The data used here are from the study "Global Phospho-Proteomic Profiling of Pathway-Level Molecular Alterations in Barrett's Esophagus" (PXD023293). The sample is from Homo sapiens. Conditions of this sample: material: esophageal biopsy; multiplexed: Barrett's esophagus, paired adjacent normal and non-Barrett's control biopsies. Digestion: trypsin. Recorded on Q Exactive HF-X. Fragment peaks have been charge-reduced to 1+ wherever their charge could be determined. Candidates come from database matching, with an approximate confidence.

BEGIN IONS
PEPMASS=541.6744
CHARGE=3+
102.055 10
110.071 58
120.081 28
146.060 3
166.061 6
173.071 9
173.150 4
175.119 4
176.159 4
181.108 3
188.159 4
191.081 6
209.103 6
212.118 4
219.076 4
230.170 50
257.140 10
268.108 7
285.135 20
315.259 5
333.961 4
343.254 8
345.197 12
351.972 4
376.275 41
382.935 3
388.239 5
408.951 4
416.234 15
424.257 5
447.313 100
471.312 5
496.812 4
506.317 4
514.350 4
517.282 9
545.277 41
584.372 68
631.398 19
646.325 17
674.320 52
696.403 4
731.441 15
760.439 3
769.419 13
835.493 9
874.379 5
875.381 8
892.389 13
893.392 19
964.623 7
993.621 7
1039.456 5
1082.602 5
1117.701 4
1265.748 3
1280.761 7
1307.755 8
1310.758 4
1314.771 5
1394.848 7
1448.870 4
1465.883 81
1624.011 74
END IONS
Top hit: (tmt)-LYK(tmt)EPSAK(tmt) - very high, 99%
Modifications: a TMT 6/10/11-plex tag on the N-terminus, a TMT 6/10/11-plex tag on K3 and a TMT 6/10/11-plex tag on K8; Calculated monoisotopic mass: 1622.0012 Da; Bond coverage: 6 of 7; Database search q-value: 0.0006
Peak assignments: y2 = 447.31, cleaved tag = 230.17, y1 = 376.28, y4 = 631.40, immonium E = 102.06, b1 = 343.25, y7 = 1280.76, a1 = 315.26, b2 = 506.32, b4++ = 496.81, y6 = 1117.70, y5 = 760.44